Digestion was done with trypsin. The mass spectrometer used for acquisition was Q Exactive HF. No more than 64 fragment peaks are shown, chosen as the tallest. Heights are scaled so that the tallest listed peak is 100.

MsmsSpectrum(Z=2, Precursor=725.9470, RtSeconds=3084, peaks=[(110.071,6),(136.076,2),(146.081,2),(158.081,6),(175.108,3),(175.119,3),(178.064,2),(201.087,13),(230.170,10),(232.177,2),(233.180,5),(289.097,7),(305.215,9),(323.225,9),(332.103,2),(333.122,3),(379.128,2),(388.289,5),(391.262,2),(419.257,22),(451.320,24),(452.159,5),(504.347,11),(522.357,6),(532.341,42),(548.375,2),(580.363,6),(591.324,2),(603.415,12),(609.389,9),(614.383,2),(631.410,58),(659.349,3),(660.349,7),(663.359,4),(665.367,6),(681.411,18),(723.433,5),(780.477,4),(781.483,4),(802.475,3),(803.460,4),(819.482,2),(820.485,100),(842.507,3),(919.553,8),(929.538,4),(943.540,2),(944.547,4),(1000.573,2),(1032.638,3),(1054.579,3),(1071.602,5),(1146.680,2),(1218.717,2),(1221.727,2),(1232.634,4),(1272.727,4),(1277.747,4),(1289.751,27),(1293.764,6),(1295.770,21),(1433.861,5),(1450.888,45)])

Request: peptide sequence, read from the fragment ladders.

The precursor at m/z 725.9470 with charge 2+ has a neutral mass of 1449.879 Da.

We read the y series from the C-terminus, starting from water plus a proton (19.018):
y1 451.320: +432.302 = K(+304.21)
y2 522.357: +71.037 = A
y3 609.389: +87.032 = S
y4 723.433: +114.044 = N
y5 820.485: +97.052 = P
y6 919.553: +99.068 = V
y7 1032.638: +113.085 = L/I
Subtract the last y ion from the whole peptide (MH+): 418.25 = N with the terminal +304.21

Starting from a proton (1.007), the b series reads from the N-terminus:
b1 419.257: +418.250 = N with the terminal +304.21
b2 532.341: +113.084 = L/I
b3 631.410: +99.069 = V
b5 842.507: +211.097 = a gap consistent with N + P
b6 929.538: +87.031 = S
b7 1000.573: +71.035 = A
(MH+ - H2O) less the final b ion: 432.30 = K(+304.21)

This spectrum was matched to [TMTpro]-NLVPNSAK[TMTpro], which has a computed mass of 1449.880 Da. The ladders do not distinguish L from I.

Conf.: near certain
Labelled peaks:
intact tag 305.22
a1 391.26
b1 419.26
y1 451.32
a2 504.35
y2 522.36
b2 532.34
a3 603.42
y3 609.39
b3-NH3 614.38
b3 631.41
y4 723.43
y5-H2O 802.48
y5-NH3 803.46
y5 820.49
b5 842.51
y6 919.55
b6 929.54
b7 1000.57
y7 1032.64
prec 1450.89